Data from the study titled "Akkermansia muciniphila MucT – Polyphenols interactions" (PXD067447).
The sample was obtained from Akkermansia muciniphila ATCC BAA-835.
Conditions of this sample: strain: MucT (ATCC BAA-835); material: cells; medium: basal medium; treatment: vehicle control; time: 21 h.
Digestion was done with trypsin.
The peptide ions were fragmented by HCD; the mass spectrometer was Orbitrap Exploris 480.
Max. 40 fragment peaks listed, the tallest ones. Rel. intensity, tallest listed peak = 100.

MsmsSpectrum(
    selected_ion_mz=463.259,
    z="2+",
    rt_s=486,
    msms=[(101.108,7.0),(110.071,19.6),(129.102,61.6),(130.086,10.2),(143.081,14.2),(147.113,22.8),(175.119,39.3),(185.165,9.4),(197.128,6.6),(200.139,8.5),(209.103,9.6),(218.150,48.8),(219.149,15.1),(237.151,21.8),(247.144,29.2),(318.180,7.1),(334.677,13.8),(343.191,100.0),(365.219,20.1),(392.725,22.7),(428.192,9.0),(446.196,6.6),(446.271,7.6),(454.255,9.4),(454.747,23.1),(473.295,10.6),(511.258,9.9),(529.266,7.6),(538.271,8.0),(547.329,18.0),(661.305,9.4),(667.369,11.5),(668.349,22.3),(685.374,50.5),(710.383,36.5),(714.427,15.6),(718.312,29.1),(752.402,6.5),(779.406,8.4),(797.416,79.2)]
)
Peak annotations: a1 (101.11); y1 (175.12); y4 (446.27); precursor-H2O(2+) (454.26); precursor-NH3(2+) (454.75); y6 (710.38); y7-H2O (779.41); y7 (797.42)
Assignment: KSYTAVTR (99%)
Molecular formula: C40H68N12O13 | Bond coverage: 4 of 7 | Protein: Uncharacterized protein (Amuc_1599, B2ULN2) | Protein positions: 315-322 | Protein's organism: Akkermansia muciniphila | Neutral mass: 924.503 Da